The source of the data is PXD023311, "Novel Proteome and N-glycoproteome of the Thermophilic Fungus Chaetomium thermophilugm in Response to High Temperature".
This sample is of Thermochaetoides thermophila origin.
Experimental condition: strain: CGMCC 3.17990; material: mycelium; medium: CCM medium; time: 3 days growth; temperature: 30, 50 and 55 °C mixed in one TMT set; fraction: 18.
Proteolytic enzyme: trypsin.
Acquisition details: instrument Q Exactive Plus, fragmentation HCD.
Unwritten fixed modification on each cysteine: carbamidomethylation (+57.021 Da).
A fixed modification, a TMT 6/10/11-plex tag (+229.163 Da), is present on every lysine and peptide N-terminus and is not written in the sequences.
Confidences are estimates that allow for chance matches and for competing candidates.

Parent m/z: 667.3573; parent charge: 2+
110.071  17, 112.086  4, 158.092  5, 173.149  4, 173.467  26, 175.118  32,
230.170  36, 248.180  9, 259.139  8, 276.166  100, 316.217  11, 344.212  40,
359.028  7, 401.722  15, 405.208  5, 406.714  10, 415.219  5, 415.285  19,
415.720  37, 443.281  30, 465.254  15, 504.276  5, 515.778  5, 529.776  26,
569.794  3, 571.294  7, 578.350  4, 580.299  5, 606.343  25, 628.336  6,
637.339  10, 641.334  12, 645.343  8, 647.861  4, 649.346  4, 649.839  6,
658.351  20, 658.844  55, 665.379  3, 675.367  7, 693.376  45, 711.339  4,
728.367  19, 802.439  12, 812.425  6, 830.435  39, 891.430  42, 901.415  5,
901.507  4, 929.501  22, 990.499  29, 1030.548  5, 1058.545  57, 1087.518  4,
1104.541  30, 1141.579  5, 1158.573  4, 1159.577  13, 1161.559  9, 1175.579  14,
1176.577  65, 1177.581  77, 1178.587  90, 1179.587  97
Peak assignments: imm. H 110.071 | imm. R-NH3 112.086 | y1-NH3 158.092 | y1 175.118 | intact tag 230.170 | y2-NH3 259.139 | y2 276.166 | a1 316.217 | b1 344.212 | y3 405.208 | b5-H2O^2+ 406.714 | a2 415.285 | b5^2+ 415.720 | b2 443.281 | b6^2+ 465.254 | y4 504.276 | b7^2+ 529.776 | b8-H2O^2+ 571.294 | a3 578.350 | b8^2+ 580.299 | b3 606.343 | y5 641.334 | parent-H2O^2+ 658.351 | parent-NH3^2+ 658.844 | a4 665.379 | b4-H2O 675.367 | b4 693.376 | y6-NH3 711.339 | y6 728.367 | a5 802.439 | b5-H2O 812.425 | b5 830.435 | y7 891.430 | a6 901.507 | b6 929.501 | y8 990.499 | a7 1030.548 | b7 1058.545 | b8-H2O 1141.579
Candidates, best first:
1. NVYSHVETR (0.99)
Modifications: only the fixed ones | Calculated mass: 1332.6989 Da | Explained intensity: 61% | From protein: Fatty acid synthase subunit beta (CTHT_0037750, G0S867) | Residues: 1505-1513 | Taxon: Chaetomium thermophilum | Observed mass: 1332.700 Da